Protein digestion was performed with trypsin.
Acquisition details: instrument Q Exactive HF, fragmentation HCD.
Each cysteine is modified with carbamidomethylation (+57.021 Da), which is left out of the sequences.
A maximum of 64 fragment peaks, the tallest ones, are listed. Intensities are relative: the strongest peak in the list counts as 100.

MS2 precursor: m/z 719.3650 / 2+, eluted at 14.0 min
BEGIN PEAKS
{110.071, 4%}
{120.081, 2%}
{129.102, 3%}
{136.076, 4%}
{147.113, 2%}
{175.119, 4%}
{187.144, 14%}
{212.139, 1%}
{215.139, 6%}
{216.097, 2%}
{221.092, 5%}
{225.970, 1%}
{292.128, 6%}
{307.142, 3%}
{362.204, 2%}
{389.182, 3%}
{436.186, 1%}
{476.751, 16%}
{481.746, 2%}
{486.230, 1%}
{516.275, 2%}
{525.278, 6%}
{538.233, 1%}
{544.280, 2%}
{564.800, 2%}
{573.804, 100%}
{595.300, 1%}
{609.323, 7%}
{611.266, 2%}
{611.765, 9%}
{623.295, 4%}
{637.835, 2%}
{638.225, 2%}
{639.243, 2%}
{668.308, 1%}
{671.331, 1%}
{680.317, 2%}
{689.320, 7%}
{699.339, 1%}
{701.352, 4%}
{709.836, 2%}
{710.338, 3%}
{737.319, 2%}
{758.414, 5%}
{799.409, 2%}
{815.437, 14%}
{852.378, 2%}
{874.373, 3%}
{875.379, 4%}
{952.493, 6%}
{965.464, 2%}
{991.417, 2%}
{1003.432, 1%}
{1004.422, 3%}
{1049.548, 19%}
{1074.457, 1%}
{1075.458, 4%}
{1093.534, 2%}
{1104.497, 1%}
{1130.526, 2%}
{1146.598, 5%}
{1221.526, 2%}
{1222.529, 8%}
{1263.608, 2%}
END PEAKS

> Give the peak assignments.
110.071: imm H
136.076: imm Y
175.119: y1
221.092: b2
292.128: b3
389.182: b4
476.751: y10++
486.230: b5
516.275: y11-H2O++
525.278: y11++
564.800: y12-H2O++
573.804: y12++
595.300: a6
609.323: y13++
623.295: b6
637.835: y14++
680.317: b7
758.414: y8
815.437: y9
952.493: y10
1049.548: y11
1146.598: y12
1263.608: b14

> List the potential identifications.
YGAPPHGGGGIGLER 0.99
Probable second peptide in the scan: TIFAEHVSDECK, 2+, precursor 718.33. Ions: y1 147.113, b2 215.139, y2 307.142, y3 436.186, y7 874.373, y9 1074.457, y10 1221.526